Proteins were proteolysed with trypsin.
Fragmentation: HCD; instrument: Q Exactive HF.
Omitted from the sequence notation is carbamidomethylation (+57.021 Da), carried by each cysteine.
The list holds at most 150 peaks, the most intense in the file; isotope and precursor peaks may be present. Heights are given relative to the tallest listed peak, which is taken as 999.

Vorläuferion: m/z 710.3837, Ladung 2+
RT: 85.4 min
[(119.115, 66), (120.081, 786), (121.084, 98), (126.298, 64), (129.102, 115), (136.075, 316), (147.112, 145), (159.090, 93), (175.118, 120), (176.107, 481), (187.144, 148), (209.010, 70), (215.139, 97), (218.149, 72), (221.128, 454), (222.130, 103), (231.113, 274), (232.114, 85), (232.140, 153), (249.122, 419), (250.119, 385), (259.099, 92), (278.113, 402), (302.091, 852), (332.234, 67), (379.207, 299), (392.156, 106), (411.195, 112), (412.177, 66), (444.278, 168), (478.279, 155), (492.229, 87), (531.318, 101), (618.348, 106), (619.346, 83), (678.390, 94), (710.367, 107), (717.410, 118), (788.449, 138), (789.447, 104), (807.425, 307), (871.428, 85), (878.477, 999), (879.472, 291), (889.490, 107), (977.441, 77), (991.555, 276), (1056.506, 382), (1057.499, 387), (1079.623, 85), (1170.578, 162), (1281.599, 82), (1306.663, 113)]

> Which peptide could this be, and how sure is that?
1) IGGNSIAETVVFGR (prob. 0.99)

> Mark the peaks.
120.081 (imm(F)); 121.084 (imm(F) 13C); 175.118 (y1); 232.140 (y2); 379.207 (y3); 411.195 (b5-H2O); 412.177 (b5-NH3); 478.279 (y4); 678.390 (y6); 807.425 (y7); 878.477 (y8); 991.555 (y9); 1306.663 (y13)